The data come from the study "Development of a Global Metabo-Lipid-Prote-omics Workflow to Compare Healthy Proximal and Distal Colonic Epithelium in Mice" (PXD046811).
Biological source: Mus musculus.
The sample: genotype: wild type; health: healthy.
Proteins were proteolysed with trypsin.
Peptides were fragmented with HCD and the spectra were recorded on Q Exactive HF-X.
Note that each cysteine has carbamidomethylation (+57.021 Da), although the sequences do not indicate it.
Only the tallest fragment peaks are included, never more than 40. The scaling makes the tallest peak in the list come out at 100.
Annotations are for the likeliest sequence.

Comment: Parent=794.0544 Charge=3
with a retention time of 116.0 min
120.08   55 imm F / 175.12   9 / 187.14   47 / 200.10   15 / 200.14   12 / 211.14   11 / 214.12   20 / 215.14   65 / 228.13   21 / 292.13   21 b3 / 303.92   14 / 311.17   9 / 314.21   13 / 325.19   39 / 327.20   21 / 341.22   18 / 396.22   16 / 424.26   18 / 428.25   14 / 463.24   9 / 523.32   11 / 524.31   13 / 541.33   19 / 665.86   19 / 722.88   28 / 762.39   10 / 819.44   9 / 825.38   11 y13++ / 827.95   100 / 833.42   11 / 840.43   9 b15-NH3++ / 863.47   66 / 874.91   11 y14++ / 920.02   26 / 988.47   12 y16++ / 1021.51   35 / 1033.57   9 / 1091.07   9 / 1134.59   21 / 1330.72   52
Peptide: SGFINLVFQHFSYGVNEMYK
P(correct): 60%
Alternative assignments: another sequence or form, probability 40%
Probably mixed in: TLVNLLAPLNPVLSTAALDCKR/3 at m/z 793.79, with y1 175.12, b2 215.14, b3 314.21, b4 428.25, y3 463.24, b5 541.33, y6 762.39, y7 833.42, y9 1021.51, y10 1134.59, y12 1330.72